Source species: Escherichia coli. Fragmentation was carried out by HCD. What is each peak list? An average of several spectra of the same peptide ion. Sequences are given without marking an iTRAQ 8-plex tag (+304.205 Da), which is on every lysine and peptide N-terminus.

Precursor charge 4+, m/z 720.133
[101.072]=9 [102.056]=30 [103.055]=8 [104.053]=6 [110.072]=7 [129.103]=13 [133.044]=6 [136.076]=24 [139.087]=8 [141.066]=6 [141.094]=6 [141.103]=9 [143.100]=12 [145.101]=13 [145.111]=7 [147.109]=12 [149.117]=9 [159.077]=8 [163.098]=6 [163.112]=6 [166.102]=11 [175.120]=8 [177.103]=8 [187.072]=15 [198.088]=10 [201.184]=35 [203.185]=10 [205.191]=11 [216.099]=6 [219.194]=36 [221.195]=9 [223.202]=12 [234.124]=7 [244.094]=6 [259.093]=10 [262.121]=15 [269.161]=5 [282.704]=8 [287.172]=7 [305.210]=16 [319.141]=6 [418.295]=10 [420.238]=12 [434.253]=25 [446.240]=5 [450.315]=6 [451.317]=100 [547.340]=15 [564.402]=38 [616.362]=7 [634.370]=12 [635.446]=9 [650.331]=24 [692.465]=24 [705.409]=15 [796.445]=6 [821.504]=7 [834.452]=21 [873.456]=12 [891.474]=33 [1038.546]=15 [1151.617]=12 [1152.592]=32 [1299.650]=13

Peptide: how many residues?
The peptide is 23 residues long.

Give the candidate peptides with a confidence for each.
ELSAEGFNFIGTGVSGGEEGALK, 99%

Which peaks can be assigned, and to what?
imm E at 102.056, SA-H2O internal at 141.066, SA internal at 159.077, EG internal at 187.072, GTG-H2O internal at 198.088, GTG internal at 216.099, FN-CO internal at 234.124, GGE internal at 244.094, EE internal at 259.093, FN internal at 262.121, y2 2+ at 282.704, intact tag at 305.210, GFN internal at 319.141, b1 at 434.253, y1 at 451.317, b2 at 547.340, y2 at 564.402, b3-H2O at 616.362, b3 at 634.370, y3 at 635.446, y4 at 692.465, b4 at 705.409, y5 at 821.504, b5 at 834.452, b6-H2O at 873.456, b6 at 891.474, b7 at 1038.546, y9 at 1151.617, b8 at 1152.592, b9 at 1299.650

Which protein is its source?
6-phosphogluconate dehydrogenase, decarboxylating (gnd, P00350), residues 114 to 136.

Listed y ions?
y1, y2, y3, y4, y5 and y9.

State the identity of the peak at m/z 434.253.
The peak at m/z 434.253 is the ion b1, which here means the first residue (E), charge 1+.

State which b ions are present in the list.
b1, b2, b3, b4, b5, b6, b7, b8 and b9.